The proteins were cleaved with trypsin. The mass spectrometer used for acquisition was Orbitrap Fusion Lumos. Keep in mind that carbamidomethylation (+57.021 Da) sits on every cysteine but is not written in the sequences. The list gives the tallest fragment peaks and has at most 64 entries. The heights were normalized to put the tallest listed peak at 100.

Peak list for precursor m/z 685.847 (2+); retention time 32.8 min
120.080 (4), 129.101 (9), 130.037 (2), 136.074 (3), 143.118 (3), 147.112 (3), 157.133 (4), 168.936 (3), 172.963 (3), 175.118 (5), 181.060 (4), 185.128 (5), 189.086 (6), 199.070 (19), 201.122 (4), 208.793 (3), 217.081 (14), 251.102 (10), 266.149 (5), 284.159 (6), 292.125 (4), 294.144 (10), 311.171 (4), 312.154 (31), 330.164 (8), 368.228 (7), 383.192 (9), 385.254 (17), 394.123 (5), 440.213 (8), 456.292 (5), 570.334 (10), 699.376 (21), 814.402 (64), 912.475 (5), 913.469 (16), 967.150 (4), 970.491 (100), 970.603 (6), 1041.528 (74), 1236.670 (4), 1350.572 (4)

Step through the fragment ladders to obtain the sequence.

Precursor m/z 685.847 at 2+ works out to 1369.679 Da neutral mass.

The y series is read from the C-terminus and starts from water plus a proton (19.018):
y1 175.118: +156.100 = R
y3 385.254: +210.136 = a gap that may be L/I + P (this step gives no order)
y4 456.292: +71.038 = A
y5 570.334: +114.042 = N
y6 699.376: +129.042 = E
y7 814.402: +115.026 = D
y8 913.469: +99.067 = V
y9 970.491: +57.022 = G
y10 1041.528: +71.037 = A
From the last y ion to the intact peptide (MH+): 329.16 = an unresolved gap

The b series goes from the N-terminus, and its starting value is a proton (1.007):
b2 217.081: +216.074 = a gap that may be D + T, or E + S (this step gives no order)
b3 330.164: +113.083 = L/I

Combined: (216.074 Da)LAGVDENA(210.136 Da)R. These steps give only the mass of each gap. L = Leu or Ile.

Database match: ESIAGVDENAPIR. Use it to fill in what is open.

216.074 Da is ES, whose residues add up to 216.075.
210.136 Da is PI, whose residues add up to 210.137.
Peptide mass: 1369.684 Da (calculated).

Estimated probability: 99%
Assignments:
mz,ion
157.133,int IA-CO
175.118,y1
185.128,int IA
189.086,a2
199.070,b2-H2O
201.122,int SI
217.081,b2
312.154,b3-H2O
330.164,b3
368.228,y3-NH3
383.192,b4-H2O
385.254,y3
440.213,b5-H2O
456.292,y4
570.334,y5
699.376,y6
814.402,y7
913.469,y8
970.491,y9
1041.528,y10